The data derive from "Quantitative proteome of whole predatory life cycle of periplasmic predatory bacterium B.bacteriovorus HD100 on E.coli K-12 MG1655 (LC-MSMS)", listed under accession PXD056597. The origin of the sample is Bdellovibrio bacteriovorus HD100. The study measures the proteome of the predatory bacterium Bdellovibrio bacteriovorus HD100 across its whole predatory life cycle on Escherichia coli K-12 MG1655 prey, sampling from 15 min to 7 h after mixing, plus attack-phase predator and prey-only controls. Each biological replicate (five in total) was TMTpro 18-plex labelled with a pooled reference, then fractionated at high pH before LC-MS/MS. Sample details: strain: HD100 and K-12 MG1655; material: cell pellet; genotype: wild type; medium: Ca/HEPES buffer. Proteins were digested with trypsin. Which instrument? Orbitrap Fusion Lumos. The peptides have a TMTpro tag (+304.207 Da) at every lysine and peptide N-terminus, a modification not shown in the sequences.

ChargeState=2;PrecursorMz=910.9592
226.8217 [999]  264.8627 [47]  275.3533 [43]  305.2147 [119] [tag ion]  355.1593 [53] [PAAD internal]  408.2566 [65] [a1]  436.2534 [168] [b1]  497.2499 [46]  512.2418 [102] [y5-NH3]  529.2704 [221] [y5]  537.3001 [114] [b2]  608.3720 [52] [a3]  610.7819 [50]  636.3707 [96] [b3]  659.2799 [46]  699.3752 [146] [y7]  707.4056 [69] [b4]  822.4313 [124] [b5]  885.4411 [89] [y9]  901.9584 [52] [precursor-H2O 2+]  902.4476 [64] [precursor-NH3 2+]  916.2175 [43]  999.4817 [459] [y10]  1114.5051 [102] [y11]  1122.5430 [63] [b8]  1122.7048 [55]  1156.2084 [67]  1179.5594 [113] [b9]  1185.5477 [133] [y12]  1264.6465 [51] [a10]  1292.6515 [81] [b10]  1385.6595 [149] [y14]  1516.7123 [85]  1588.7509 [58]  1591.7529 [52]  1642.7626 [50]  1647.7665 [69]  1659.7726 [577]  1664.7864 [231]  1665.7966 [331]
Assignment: MTVADNGEGIPAADR
Estimated probability: 99%
Mods: only the fixed ones | Molecular formula: C69[13C]7H126N20[15N]2O27S | Matched intensity: 49% | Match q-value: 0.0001 | Protein match: histidine kinase (ntrY, Q6MIW0) | Protein positions: 661-675 | Species: Bdellovibrio bacteriovorus | Precursor neutral mass: 1819.904 Da